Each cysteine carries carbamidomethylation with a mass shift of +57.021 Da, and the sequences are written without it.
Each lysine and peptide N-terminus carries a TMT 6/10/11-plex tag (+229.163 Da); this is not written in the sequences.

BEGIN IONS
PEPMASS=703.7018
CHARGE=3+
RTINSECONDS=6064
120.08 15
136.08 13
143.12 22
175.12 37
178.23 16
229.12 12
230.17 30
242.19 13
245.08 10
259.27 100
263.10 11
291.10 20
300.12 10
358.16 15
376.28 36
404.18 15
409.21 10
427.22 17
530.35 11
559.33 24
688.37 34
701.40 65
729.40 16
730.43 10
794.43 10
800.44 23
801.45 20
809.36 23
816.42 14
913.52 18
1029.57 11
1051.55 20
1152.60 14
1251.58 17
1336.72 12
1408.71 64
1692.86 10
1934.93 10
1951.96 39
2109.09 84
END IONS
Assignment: TLDEIINELNAVNLER, carrying an aluminium ion in place of three protons (+23.958 Da) at an undetermined site
Estimated probability: 0.40
Identified fragments: 175.12 -> y1 | 230.17 -> cleaved tag | 358.16 -> int LDE | 559.33 -> b3 | 688.37 -> b4 | 701.40 -> y6 | 801.45 -> b5 | 1408.71 -> b10 | 1692.86 -> b13 | 2109.09 -> precursor

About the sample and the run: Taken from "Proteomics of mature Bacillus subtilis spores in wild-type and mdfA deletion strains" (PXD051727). In terms of species, the sample is from Bacillus subtilis PY79. Sample conditions: strain: PY79; material: mature spores; extract: high pH reversed-phase peptide fraction; fraction: 1. The protein sample was treated with trypsin for digestion. Which instrument? Orbitrap Fusion.